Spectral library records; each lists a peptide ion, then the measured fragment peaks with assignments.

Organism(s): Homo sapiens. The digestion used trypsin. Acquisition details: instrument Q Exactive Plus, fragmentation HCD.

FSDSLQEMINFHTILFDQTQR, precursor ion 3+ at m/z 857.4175
120.081,100 "imm F"
129.103,17
133.086,11
136.076,20
147.113,12
162.092,9
163.112,12
173.129,13 "int SL-CO"
175.120,18 "y1+"
199.181,37 "int IL-CO"
201.124,14 "int SL"
203.067,10 "int SD"
207.113,24 "a2+"
213.087,8
215.139,8 "int TI"
227.176,26 "int IL"
235.108,16 "b2+"
242.150,8 "int LQ"
243.133,7
258.109,9 "int QE"
272.089,8 "int SDS-H2O"
290.099,9 "int SDS"
326.173,8
332.125,10 "b3-H2O+"
350.135,8 "b3+"
357.179,10
419.156,9 "b4-H2O+"
437.167,8 "b4+"
439.257,8
532.289,24 "y4+"
647.311,10 "y5+"
794.381,16 "y6+"
907.466,21 "y7+"
1002.493,11 "y16-NH3++"
1020.552,13 "y8+"
1121.598,23 "y9+"
1142.575,7
1143.578,13
1258.659,13 "y10+"
1519.765,8 "y12+"
Estimated confidence: almost certain

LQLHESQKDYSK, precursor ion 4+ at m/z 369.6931
120.081,16
129.066,7
129.103,100 "y1-H2O+"
130.087,33 "y1-NH3+"
131.118,14
136.076,43 "imm Y"
147.113,32 "y1+"
159.092,10
166.061,10
175.119,45
196.145,11
197.129,23
199.108,9 "y3++"
214.156,9 "a2+"
216.135,12 "y2-H2O+"
223.156,8
224.140,9 "b2-H2O+"
225.123,7 "b2-NH3+"
234.145,36 "y2+"
239.115,8
240.135,13
242.149,7 "b2+"
249.098,8
251.104,18
251.151,15
267.109,16
334.188,13
361.198,8
362.183,30
387.182,7
397.208,23 "y3+"
475.222,11
491.227,15
512.236,25 "y4+"
514.300,14
561.263,9 "y9++"
570.253,7
578.256,9
595.286,7
640.333,8 "y5+"
Estimated confidence: almost certain

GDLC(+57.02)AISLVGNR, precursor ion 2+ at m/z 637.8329
120.081,37
129.103,100
130.087,16
133.043,13 "imm C(cam)"
136.076,68
141.102,19
147.113,28
159.092,8
159.113,7
169.098,7
169.134,8
173.129,36
175.119,40 "y1+"
183.113,13
186.124,7
187.144,12
197.129,9
199.181,15
201.124,28
215.139,15
226.119,16
227.176,10
229.118,11
234.145,8
235.121,15
240.135,8
242.187,9
244.166,17
286.139,8 "b3+"
294.182,7
299.140,15
346.185,12 "y3+"
348.189,7
445.253,11 "y4+"
518.239,14
645.371,36 "y6+"
758.456,19 "y7+"
829.490,20 "y8+"
989.523,12 "y9+"
1002.550,10
Estimated confidence: almost certain

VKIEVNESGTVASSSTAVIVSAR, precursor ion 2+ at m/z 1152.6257
129.103,71
136.076,12
175.119,33 "y1+"
228.171,47 "b2+"
243.134,24 "int IE"
246.157,12 "y2+"
270.182,25
323.244,13 "b3-H2O+"
333.188,50 "y3+"
341.255,32 "b3+"
342.203,16 "int IEV"
343.163,10 "int EVN"
399.224,36
432.257,43 "y4+"
470.298,42 "b4+"
498.293,33
541.372,11 "a5+"
545.341,46 "y5+"
569.367,28 "b5+"
600.338,10
644.410,15 "y6+"
812.457,16 "b7+"
899.486,10 "b8+"
903.529,15 "y9+"
990.560,26 "y10+"
1057.554,10 "b10+"
1077.591,55 "y11+"
1122.578,11
1134.579,76
1143.623,16 "precursor-H2O++"
1148.629,100 "y12+"
1156.624,13 "b11+"
1247.697,40 "y13+"
1348.745,22 "y14+"
1405.766,51 "y15+"
1492.799,74 "y16+"
1621.844,31 "y17+"
1735.887,65 "y18+"
1834.956,27 "y19+"
1964.006,19 "y20+"
Estimated confidence: almost certain

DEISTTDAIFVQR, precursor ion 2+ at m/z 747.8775
120.081,56 "imm F"
129.103,38
130.087,15
131.071,14
131.107,22
133.086,100
136.076,40
140.144,40
147.081,12
147.113,19
159.138,14
163.112,25
173.130,12
175.120,37 "y1+"
177.113,26
183.113,13
183.150,20
185.165,11
197.130,11
199.180,10
201.124,33
215.140,12
217.082,29 "a2+"
226.119,12
228.135,16
229.119,11
245.077,65 "b2+"
245.190,14
288.203,10
289.217,26
303.178,10 "y2+"
549.316,22 "y4+"
566.262,20
615.796,20
665.334,13
733.441,21 "y6+"
848.462,19 "y7+"
949.513,20 "y8+"
1050.558,14 "y9+"
1137.595,39 "y10+"
Estimated confidence: almost certain